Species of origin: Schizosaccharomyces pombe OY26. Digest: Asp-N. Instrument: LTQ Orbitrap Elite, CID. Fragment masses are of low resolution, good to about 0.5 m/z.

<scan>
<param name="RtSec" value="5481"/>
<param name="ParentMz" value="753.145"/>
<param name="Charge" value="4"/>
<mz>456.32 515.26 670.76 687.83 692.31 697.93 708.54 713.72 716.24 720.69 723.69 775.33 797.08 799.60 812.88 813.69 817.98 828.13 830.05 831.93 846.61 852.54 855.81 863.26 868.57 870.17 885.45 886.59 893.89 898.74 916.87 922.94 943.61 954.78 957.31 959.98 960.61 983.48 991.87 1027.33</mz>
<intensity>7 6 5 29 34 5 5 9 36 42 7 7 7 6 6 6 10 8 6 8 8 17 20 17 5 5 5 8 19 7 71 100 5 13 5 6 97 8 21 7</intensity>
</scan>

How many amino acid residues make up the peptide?
30 amino acid residues.

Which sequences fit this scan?
DKIVPGLYAAGEAAC[Carbamidomethyl]VSVHGGNRLGANSLL [99%]

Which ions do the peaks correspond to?
* 456.32 = b4
* 687.83 = y7
* 723.69 = b7
* 855.81 = b26+++
* 863.26 = y17++
* 868.57 = b8-H2O
* 886.59 = b8
* 893.89 = b27+++
* 898.74 = y18++
* 922.94 = b28+++ or y28+++
* 960.61 = b29+++
* 991.87 = y20++

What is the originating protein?
Probable succinate dehydrogenase [ubiquinone] flavoprotein subunit, mitochondrial (sdh1, Q9UTJ7), residues 423 to 452.

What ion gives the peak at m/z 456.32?
You are looking at b4 at m/z 456.32, which corresponds to the first 4 residues (DKIV), charge 1+.

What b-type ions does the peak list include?
b4, b7, b8, b26, b27 and b29.

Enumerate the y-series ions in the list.
y7, y17, y18 and y20.